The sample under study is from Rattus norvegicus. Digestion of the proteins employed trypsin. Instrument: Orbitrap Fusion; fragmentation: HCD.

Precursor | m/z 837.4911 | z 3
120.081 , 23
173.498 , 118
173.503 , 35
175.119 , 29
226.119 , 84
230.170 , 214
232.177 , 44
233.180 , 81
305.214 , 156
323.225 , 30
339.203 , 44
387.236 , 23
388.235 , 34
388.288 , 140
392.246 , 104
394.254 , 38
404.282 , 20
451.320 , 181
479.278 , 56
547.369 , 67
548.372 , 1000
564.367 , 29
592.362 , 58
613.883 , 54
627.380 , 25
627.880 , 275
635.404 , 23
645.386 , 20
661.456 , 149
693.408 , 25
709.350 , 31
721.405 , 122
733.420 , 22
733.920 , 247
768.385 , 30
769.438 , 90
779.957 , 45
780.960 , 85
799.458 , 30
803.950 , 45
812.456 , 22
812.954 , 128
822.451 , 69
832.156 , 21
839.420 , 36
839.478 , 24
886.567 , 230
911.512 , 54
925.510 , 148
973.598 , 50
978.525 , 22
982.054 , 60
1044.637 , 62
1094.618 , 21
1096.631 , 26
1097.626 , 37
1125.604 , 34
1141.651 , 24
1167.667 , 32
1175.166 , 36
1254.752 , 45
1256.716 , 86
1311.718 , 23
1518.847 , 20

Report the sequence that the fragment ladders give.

The precursor ion at m/z 837.4911 carries charge 3+, so its neutral mass is 2509.451 Da.

y series read C-terminus first; origin at water plus a proton (19.018):
y1 451.320: +432.302 = K(+304.21)
y2 548.372: +97.052 = P
y3 661.456: +113.084 = L/I
y5 886.567: +225.111 = possibly P + Q (order not shown)
y6 973.598: +87.031 = S
y7 1044.637: +71.039 = A
y9 1256.716: +212.079 = possibly D + P (order not shown)
MH+ minus the last y ion: 1253.74 = a gap of unknown composition

b series, N-terminal residue first, counted from a proton (1.007):
b1 392.246: +391.239 = S with the terminal +304.21
b2 479.278: +87.032 = S
b3 592.362: +113.084 = L/I
b4 721.405: +129.043 = E
b5 822.451: +101.046 = T
b6 1254.752: +432.301 = K(+304.21)

Partial sequence: (tmtpro)-SSLETK(tmtpro)[gap 212.079]AS[gap 225.111]LPK(tmtpro). Mass does not tell L from I, so L stands for either.

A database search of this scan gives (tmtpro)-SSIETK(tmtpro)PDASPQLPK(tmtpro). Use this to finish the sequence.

- PD: calculated 212.080, observed 212.079
- PQ: calculated 225.111, observed 225.111
Peptide mass: 2509.457 Da (calculated).

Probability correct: 0.99
Peak identities:
451.320: y1 +K(tmtpro)
548.372: y2 +P
661.456: y3 +L
886.567: y5 +PQ
973.598: y6 +S
1044.637: y7 +A
1256.716: y9 +PD
392.246: b1 +(tmtpro)-S
479.278: b2 +S
592.362: b3 +I
721.405: b4 +E
822.451: b5 +T
1254.752: b6 +K(tmtpro)
627.880: b6(2+)
733.920: b8(2+) +PD
769.438: b9(2+) +A
812.954: b10(2+) +S
925.510: b12(2+) +PQ
982.054: b13(2+) +L
1141.651: y8-H2O
803.950: b10-H2O(2+)
564.367: a3
693.408: a4
226.119: internal-PQ
339.203: internal-PQL
645.386: internal-K(tmtpro)PD
305.214: tag ion